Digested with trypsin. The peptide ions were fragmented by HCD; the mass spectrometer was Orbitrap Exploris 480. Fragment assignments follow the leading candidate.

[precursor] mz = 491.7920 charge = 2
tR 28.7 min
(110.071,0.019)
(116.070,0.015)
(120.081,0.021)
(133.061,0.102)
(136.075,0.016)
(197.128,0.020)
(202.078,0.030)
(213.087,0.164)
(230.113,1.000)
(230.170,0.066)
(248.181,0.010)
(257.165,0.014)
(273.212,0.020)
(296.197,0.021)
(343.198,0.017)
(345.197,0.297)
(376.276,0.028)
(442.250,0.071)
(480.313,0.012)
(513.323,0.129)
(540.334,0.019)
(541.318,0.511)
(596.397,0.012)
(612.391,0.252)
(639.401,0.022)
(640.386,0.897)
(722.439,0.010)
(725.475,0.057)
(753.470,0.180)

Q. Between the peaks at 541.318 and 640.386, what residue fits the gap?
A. With a residue mass of 99.068, valine (V) matches the gap of 99.068.

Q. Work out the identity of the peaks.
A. y1 133.061 | internal PV 197.128 | y2-NH3 213.087 | y2 230.113 | tag ion 230.170 | internal PVV 296.197 | y3 343.198 | b1 345.197 | b2 442.250 | a3 513.323 | b3 541.318 | a4 612.391 | b4 640.386 | a5 725.475 | b5 753.470

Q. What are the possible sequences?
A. (tmt)-DPVVIPN
Probability correct: 99%
Next best: none

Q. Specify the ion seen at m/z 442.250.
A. Peak at m/z 442.250, assigned b2: the first 2 residues (DP), charge 1+.

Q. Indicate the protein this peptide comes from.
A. Chaperone protein DnaK (dnaK, A0A0N0ZVN3, Chryseobacterium indologenes), residues 23 to 29; number of other genes with the same peptide: 1.

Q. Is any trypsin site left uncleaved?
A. None were missed.

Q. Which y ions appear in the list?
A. y1, y2 and y3.